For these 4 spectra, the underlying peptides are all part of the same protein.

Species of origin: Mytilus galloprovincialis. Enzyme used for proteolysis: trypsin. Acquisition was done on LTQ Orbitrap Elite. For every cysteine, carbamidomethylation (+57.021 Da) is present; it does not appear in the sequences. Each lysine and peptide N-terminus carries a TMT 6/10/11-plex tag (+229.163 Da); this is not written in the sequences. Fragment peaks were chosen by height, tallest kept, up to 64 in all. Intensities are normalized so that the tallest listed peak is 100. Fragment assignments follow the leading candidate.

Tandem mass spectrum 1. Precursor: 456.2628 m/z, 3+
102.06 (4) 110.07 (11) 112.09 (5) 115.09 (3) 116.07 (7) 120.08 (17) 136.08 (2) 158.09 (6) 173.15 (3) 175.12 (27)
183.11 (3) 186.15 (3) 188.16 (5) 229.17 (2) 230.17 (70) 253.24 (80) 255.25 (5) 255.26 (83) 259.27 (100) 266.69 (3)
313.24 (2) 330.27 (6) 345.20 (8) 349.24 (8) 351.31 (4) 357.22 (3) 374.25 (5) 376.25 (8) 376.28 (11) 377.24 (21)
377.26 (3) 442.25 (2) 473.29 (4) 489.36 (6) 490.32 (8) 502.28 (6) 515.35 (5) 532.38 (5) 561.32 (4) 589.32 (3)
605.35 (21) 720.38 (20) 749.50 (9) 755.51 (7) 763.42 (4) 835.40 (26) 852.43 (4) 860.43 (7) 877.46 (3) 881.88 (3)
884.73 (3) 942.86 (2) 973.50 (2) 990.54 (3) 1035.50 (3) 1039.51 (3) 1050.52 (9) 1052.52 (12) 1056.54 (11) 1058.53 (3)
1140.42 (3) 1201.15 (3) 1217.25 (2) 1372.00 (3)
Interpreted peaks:
mz,ion
175.12,y1
532.38,y2
266.69,y2++
877.46,y5
990.54,y6
377.24,b1
490.32,b2
605.35,b3
720.38,b4
835.40,b5
158.09,y1-NH3
515.35,y2-NH3
860.43,y5-NH3
349.24,a1
112.09,imm. R-NH3
120.08,imm. F
230.17,cleaved tag
Ranking:
- FIDDDKR (99%)

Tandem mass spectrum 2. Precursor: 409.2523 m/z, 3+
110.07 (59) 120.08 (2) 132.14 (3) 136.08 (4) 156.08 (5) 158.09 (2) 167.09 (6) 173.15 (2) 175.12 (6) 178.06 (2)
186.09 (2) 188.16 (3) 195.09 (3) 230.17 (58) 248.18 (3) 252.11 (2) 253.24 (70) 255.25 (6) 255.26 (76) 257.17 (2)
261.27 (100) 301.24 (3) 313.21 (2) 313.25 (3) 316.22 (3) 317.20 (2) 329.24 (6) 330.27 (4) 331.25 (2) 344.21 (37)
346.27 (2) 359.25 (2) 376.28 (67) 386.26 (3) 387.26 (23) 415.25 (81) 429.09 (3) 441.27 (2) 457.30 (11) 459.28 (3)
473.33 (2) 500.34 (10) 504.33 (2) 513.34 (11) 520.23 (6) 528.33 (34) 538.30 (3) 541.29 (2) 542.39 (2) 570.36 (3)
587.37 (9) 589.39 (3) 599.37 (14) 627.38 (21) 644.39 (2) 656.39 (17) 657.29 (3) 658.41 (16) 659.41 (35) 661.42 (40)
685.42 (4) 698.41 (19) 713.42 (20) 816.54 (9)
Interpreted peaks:
mz,ion
376.28,y1
513.34,y2
257.17,y2++
570.36,y3
627.38,y4
698.41,y5
344.21,b1
415.25,b2
528.33,b3
599.37,b4
656.39,b5
713.42,b6
359.25,y1-NH3
316.22,a1
387.26,a2
500.34,a3
685.42,a6
167.09,int(GH-CO)
186.09,int(AGG)
195.09,int(GH)
252.11,int(GGH)
110.07,imm. H
230.17,cleaved tag
Ranking:
- NAIAGGHK (99%)

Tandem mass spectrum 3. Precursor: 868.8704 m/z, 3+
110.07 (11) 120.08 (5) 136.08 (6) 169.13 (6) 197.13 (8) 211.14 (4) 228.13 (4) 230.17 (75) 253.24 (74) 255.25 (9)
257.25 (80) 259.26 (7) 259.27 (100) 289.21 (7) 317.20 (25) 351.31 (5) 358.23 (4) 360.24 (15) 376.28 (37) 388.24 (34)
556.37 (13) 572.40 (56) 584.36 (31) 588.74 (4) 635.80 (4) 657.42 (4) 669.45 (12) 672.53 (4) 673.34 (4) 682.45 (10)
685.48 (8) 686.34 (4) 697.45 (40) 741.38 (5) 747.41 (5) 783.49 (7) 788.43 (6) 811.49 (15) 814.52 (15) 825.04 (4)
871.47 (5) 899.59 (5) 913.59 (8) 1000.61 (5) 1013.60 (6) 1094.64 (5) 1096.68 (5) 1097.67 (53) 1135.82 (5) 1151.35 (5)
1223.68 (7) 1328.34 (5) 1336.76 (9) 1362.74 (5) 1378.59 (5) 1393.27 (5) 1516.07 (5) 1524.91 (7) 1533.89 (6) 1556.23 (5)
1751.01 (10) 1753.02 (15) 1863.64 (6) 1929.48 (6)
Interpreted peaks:
mz,ion
376.28,y1
572.40,y3
685.48,y4
814.52,y5
913.59,y6
1097.67,y8
317.20,b1
388.24,b2
584.36,b4
697.45,b5
783.49,y10-H2O++
289.21,a1
360.24,a2
556.37,a4
669.45,a5
228.13,int(GGL)
657.42,int(GLKE)
682.45,int(PGGLK)
811.49,int(PGGLKE)
230.17,cleaved tag
Ranking:
- SAPVLPGGLKEPSVELPVK (99%)

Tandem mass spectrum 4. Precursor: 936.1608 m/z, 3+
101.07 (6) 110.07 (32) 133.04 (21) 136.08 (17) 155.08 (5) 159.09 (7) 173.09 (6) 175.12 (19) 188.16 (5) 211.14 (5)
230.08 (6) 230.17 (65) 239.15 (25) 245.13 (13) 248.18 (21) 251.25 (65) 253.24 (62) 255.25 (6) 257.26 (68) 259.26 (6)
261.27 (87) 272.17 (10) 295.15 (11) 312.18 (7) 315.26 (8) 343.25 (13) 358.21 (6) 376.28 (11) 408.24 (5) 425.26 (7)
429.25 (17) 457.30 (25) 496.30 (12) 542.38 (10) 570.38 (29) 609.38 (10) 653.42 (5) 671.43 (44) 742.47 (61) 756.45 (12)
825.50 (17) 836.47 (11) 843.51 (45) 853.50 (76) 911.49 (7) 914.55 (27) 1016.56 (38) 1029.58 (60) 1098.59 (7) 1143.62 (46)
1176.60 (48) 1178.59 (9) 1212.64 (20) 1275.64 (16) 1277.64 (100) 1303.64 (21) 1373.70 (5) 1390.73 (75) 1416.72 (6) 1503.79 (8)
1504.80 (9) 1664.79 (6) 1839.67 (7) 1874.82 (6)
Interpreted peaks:
mz,ion
175.12,y1
312.18,y2
425.26,y3
496.30,y4
609.38,y5
756.45,y6
853.50,y7
1016.56,y8
1176.60,y9
1277.64,y10
1390.73,y11
343.25,b1
457.30,b2
570.38,b3
671.43,b4
742.47,b5
843.51,b6
914.55,b7
1029.58,b8
1143.62,b9
1303.64,b10
1416.72,b11
295.15,y2-NH3
408.24,y3-NH3
836.47,y7-NH3
1373.70,y11-NH3
653.42,b4-H2O
825.50,b6-H2O
315.26,a1
542.38,a3
155.08,int(TA-H2O)
173.09,int(TA)
230.08,int(DN)
245.13,int(PF)
358.21,int(PFL)
429.25,int(PFLA)
110.07,imm. H
133.04,imm. C(cam)
136.08,imm. Y
230.17,cleaved tag
Ranking:
- LNITATADNCLLTCYPFLAIHR (99%)

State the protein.
Calponin-homology (CH) domain-containing protein (MGAL_10B049291, A0A8B6DES3).